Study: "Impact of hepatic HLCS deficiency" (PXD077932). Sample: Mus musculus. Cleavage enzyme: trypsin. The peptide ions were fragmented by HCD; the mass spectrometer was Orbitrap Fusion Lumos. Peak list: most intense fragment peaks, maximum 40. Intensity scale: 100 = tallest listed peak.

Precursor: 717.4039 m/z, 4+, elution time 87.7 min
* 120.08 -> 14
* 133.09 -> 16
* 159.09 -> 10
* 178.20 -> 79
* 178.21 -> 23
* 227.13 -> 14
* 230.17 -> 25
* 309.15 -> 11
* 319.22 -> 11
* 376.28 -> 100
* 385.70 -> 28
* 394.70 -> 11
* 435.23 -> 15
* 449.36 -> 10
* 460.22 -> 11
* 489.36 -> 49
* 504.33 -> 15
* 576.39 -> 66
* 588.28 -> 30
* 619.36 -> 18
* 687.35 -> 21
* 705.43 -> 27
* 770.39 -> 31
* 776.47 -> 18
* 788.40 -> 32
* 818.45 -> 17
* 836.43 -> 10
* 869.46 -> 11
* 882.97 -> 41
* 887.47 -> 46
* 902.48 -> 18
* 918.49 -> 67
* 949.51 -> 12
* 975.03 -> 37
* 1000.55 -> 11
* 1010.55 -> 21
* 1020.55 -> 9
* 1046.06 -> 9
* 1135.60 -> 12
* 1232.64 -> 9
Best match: [+229.1629]-DDQVTVIGAGVTLHEALAAAESLK[+229.1629] (99%)
Precursor error: +0.4 ppm; Backbone bonds with an ion: 16 of 23; Protein match: Transketolase (Tkt, P40142); Precursor neutral mass: 2865.586 Da
Annotation: intact tag = 230.17, y1 = 376.28, b2 = 460.22, y2 = 489.36, y3 = 576.39, b3 = 588.28, b4 = 687.35, y4 = 705.43, b5-H2O = 770.39, y5 = 776.47, b5 = 788.40, b14++ = 818.45, b6-H2O = 869.46, b15++ = 882.97, b6 = 887.47, b16++ = 918.49, b17++ = 975.03, b7 = 1000.55, b18++ = 1010.55, b19++ = 1046.06